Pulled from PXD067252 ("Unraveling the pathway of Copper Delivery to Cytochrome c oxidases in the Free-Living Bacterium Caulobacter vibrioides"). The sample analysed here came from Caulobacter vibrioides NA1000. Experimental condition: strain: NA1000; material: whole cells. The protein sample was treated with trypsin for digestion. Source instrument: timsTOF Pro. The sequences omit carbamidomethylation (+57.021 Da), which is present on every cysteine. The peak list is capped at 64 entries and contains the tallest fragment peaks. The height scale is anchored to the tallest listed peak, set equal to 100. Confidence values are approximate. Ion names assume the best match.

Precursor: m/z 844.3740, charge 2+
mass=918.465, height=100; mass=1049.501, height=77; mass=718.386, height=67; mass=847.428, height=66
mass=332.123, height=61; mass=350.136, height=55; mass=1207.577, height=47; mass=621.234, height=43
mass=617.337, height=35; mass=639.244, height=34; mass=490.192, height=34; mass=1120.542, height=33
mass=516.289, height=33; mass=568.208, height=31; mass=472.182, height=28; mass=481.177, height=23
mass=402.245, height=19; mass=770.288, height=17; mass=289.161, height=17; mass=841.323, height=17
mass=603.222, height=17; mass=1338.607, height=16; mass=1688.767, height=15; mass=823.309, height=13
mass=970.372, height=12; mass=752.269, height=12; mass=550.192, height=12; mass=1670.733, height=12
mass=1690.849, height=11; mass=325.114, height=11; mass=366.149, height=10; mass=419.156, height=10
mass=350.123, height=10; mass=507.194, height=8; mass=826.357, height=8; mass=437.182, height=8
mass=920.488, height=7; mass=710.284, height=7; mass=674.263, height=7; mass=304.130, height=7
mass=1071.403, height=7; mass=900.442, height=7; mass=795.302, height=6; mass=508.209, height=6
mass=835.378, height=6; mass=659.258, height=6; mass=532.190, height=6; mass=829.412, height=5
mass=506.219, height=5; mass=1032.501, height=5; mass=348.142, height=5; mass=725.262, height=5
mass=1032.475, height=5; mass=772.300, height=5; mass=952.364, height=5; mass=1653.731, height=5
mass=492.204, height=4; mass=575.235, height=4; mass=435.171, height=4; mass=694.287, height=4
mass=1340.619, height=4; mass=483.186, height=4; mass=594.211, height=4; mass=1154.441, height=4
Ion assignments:
  289.161 y2
  332.123 b3-H2O
  350.136 b3
  366.149 SFM internal
  402.245 y3
  481.177 b4
  516.289 y4
  550.192 b5-H2O
  568.208 b5
  617.337 y5
  621.234 b6-H2O
  639.244 b6
  718.386 y6
  752.269 b7-H2O
  770.288 b7
  823.309 b8-H2O
  829.412 y7-H2O
  835.378 p-H2O^2
  841.323 b8
  847.428 y7
  918.465 y8
  952.364 b9-H2O
  970.372 b9
  1032.475 y9-NH3
  1049.501 y9
  1071.403 b10
  1120.542 y10
  1154.441 b11-H2O
  1207.577 y11
  1338.607 y12
Sequences that fit:
#1 DSFMSAMAETTNINR (prob. 0.99)
Chemical formula: C68H110N20O26S2
Error: -0.4 ppm
Explained intensity: 75%
Cleavages seen: 11 of 14
Observed mass: 1686.733 Da